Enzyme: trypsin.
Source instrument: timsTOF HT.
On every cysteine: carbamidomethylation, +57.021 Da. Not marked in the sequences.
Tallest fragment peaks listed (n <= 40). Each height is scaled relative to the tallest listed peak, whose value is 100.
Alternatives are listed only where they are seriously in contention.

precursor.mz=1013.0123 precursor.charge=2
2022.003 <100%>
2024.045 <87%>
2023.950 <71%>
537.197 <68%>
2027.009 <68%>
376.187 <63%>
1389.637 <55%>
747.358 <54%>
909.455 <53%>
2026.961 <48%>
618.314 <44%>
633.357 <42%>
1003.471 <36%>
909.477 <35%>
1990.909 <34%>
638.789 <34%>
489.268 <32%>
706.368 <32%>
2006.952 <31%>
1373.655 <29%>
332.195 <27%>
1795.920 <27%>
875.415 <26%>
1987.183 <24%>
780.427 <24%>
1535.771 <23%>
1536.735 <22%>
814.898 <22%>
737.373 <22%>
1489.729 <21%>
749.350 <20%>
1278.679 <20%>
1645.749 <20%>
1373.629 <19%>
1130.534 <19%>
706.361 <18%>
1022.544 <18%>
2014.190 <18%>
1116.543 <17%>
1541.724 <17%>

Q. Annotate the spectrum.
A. y3 = 332.195, y6 = 633.357, y7 = 780.427, y8 = 909.477, y9 = 1022.544, y12 = 1278.679, y14 = 1536.735, b3 = 376.187, b4 = 489.268, b5 = 618.314, b6 = 747.358, b8 = 875.415, b9 = 1003.471, b10 = 1116.543

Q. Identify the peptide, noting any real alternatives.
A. DLFIEEGAQIEFSTLNAK
Certainty: very strong, 99%